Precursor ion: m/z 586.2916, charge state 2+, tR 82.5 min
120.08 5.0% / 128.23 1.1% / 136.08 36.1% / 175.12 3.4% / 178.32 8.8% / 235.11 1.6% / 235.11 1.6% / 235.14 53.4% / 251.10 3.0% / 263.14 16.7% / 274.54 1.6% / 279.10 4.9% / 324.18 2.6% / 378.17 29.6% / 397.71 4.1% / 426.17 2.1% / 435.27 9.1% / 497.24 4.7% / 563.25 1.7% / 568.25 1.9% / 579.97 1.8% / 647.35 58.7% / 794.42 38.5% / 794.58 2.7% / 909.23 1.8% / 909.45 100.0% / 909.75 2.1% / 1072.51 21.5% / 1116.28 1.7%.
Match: VYDFPDLFR
ID confidence: almost certain
Alternative assignments: none found
Formula: C57H78N12O15
Calculated mass: 1170.5710 Da
Bond coverage: 6 of 8
Neutral mass: 1170.569 Da
Residues the ladder does not order: P5-D6, L7-F8
Peak annotations:
mz,ion
120.08,imm. F
136.08,imm. Y
175.12,y1
235.14,a2
251.10,int. YD-CO
263.14,b2
279.10,int. YD
324.18,y5(2+)
378.17,b3
397.71,y6(2+)
426.17,int. YDF
435.27,y3
647.35,y5
794.42,y6
909.45,y7
1072.51,y8

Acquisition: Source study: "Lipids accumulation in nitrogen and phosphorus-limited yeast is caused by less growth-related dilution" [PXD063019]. The study's record names Yarrowia lipolytica and Rhodotorula toruloides. The sample: strain: IFO0880; material: cells; method: label-free data-dependent acquisition, Orbitrap Fusion Lumos. The digest was prepared with trypsin. Dissociation method: HCD.